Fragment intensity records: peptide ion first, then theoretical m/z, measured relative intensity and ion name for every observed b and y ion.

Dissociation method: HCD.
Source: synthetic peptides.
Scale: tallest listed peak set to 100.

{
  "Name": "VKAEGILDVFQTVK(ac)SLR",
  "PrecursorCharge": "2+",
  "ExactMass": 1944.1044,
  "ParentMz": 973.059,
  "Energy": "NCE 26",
  "peak_mz": [175.119, 228.171, 299.208, 375.235, 428.250, 485.272, 545.341, 598.356, 644.409, 711.440, 745.457, 826.467, 859.478, 873.515, 923.525, 925.535, 1020.584, 1119.652, 1234.679, 1347.763, 1460.847, 1517.869, 1646.911, 1717.948],
  "intensity": [8, 10, 6, 11, 12, 5, 22, 43, 7, 32, 8, 36, 26, 36, 19, 29, 74, 37, 65, 100, 8, 40, 23, 25],
  "ann": ["y1", "b2", "b3", "y3", "b4", "b5", "y4", "b6", "y5", "b7", "y6", "b8", "y15²⁺", "y7", "y16²⁺", "b9", "y8", "y9", "y10", "y11", "y12", "y13", "y14", "y15"]
}

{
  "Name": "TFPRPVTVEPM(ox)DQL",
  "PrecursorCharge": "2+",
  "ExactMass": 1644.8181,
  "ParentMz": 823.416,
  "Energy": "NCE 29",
  "peak_mz": [249.123, 260.160, 375.187, 502.277, 522.223, 562.809, 619.276, 698.398, 699.358, 748.318, 757.869, 799.446, 898.515, 1027.557, 1124.610, 1144.555, 1271.645, 1386.672, 1397.709],
  "intensity": [4, 4, 3, 6, 2, 1, 43, 6, 7, 2, 2, 4, 17, 100, 1, 1, 9, 6, 6],
  "ann": ["b2", "y2", "y3", "b4", "y4", "b10²⁺", "y5", "b6", "y12²⁺", "y6", "b13²⁺", "b7", "b8", "b9", "b10", "y10", "b11", "b12", "y12"]
}

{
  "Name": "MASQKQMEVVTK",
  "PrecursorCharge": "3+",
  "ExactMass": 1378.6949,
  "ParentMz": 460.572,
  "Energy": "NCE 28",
  "peak_mz": [147.113, 203.085, 248.160, 290.117, 337.668, 347.229, 446.297, 481.771, 517.244, 545.800, 575.340, 589.316, 624.834, 674.329, 706.380, 805.370, 834.439, 934.412, 962.534],
  "intensity": [10, 17, 19, 2, 2, 10, 11, 11, 2, 4, 10, 74, 100, 4, 16, 1, 16, 2, 14],
  "ann": ["y1", "b2", "y2", "b3", "b6²⁺", "y3", "y4", "y8²⁺", "b9²⁺", "y9²⁺", "y5", "y10²⁺", "y11²⁺", "b6", "y6", "b7", "y7", "b8", "y8"]
}

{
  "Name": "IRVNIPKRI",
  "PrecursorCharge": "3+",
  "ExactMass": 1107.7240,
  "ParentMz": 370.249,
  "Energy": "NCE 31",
  "peak_mz": [132.102, 242.156, 257.179, 270.192, 288.203, 369.261, 416.298, 483.304, 498.327, 513.351, 596.388, 626.435],
  "intensity": [2, 4, 19, 10, 6, 6, 20, 90, 3, 100, 5, 2],
  "ann": ["y1", "b4²⁺", "y4²⁺", "b2", "y2", "b3", "y3", "b4", "y8²⁺", "y4", "b5", "y5"]
}

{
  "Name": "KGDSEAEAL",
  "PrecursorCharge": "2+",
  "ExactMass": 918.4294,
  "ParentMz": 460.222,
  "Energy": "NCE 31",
  "peak_mz": [132.102, 203.139, 301.151, 359.156, 394.675, 517.225, 588.262, 717.305, 788.342],
  "intensity": [100, 54, 10, 13, 5, 20, 46, 99, 48],
  "ann": ["y1", "y2", "b3", "b7²⁺", "b8²⁺", "b5", "b6", "b7", "b8"]
}

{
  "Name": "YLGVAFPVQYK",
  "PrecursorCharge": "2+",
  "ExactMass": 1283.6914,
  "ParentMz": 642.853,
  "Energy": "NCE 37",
  "peak_mz": [147.113, 277.155, 310.176, 317.682, 334.176, 438.235, 537.303, 634.356, 781.424, 852.461, 951.530, 975.530, 1008.551, 1121.635],
  "intensity": [14, 56, 14, 4, 49, 27, 7, 100, 25, 27, 3, 3, 27, 2],
  "ann": ["y1", "b2", "y2", "y5²⁺", "b3", "y3", "y4", "y5", "y6", "y7", "y8", "b9", "y9", "y10"]
}

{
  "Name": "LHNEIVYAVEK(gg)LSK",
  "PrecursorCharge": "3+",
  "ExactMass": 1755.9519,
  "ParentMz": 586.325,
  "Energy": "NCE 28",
  "peak_mz": [147.113, 234.145, 251.150, 304.164, 347.229, 353.698, 359.708, 365.193, 409.243, 435.229, 444.761, 470.748, 494.236, 520.282, 526.293, 575.827, 589.367, 607.320, 705.872, 706.388, 718.409, 753.912, 762.414, 805.930, 817.478, 822.441, 869.452, 888.515, 940.489, 1039.557, 1051.578, 1150.647, 1168.600],
  "intensity": [11, 21, 14, 5, 13, 7, 3, 2, 16, 12, 10, 19, 24, 2, 26, 2, 30, 63, 3, 100, 86, 3, 3, 2, 76, 6, 32, 61, 41, 9, 41, 4, 4],
  "ann": ["y1", "y2", "b2", "b5²⁺", "y3", "b6²⁺", "y5²⁺", "b3", "y6²⁺", "b7²⁺", "y7²⁺", "b8²⁺", "b4", "b9²⁺", "y8²⁺", "y9²⁺", "y4", "b5", "b11²⁺", "b6", "y5", "y12²⁺", "b12²⁺", "b13²⁺", "y6", "y13²⁺", "b7", "y7", "b8", "b9", "y8", "y9", "b10"]
}

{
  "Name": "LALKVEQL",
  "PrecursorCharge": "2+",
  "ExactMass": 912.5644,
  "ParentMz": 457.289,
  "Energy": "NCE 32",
  "peak_mz": [132.102, 185.128, 260.160, 298.213, 389.203, 426.307, 488.271, 525.376, 616.366, 654.419, 729.451, 782.477, 800.488],
  "intensity": [100, 97, 17, 9, 6, 6, 6, 19, 36, 35, 80, 25, 49],
  "ann": ["y1", "b2", "y2", "b3", "y3", "b4", "y4", "b5", "y5", "b6", "y6", "b7", "y7"]
}

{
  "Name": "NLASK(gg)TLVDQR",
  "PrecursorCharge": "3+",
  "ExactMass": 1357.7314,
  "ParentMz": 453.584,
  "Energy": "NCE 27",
  "peak_mz": [175.119, 228.134, 259.140, 299.171, 303.178, 315.682, 365.198, 386.203, 418.204, 487.275, 517.273, 528.788, 530.791, 566.309, 622.852, 628.341, 630.357, 729.389, 731.405, 842.473, 973.543],
  "intensity": [10, 40, 7, 13, 99, 1, 7, 3, 70, 21, 100, 3, 23, 39, 8, 17, 52, 6, 65, 3, 4],
  "ann": ["y1", "b2", "y4²⁺", "b3", "y2", "y5²⁺", "b6²⁺", "b4", "y3", "y7²⁺", "y4", "b9²⁺", "y8²⁺", "y9²⁺", "y10²⁺", "b5", "y5", "b6", "y6", "b7", "y7"]
}

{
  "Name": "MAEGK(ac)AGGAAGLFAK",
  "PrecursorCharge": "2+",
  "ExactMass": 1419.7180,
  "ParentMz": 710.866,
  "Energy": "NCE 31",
  "peak_mz": [147.113, 203.085, 218.150, 332.127, 365.218, 389.149, 478.302, 516.795, 535.324, 559.254, 606.361, 609.828, 630.292, 645.346, 677.398, 734.420, 791.441, 862.478, 943.430, 1032.584, 1089.605, 1218.648, 1289.685],
  "intensity": [9, 26, 10, 11, 23, 2, 5, 2, 16, 9, 14, 1, 2, 9, 7, 16, 85, 100, 1, 11, 34, 12, 2],
  "ann": ["y1", "b2", "y2", "b3", "y3", "b4", "y4", "y11²⁺", "y5", "b5", "y6", "y13²⁺", "b6", "y14²⁺", "y7", "y8", "y9", "y10", "b11", "y11", "y12", "y13", "y14"]
}

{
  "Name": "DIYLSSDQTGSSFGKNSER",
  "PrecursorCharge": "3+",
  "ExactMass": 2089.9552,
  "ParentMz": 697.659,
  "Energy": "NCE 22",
  "peak_mz": [229.118, 392.182, 505.266, 585.281, 592.298, 649.310, 679.330, 706.824, 750.340, 793.870, 794.357, 850.398, 850.892, 931.929],
  "intensity": [14, 21, 5, 2, 2, 3, 1, 6, 23, 100, 51, 48, 29, 62],
  "ann": ["b2", "b3", "b4", "y11²⁺", "b5", "y12²⁺", "b6", "y13²⁺", "y14²⁺", "b15²⁺", "b7", "y16²⁺", "b16²⁺", "y17²⁺"]
}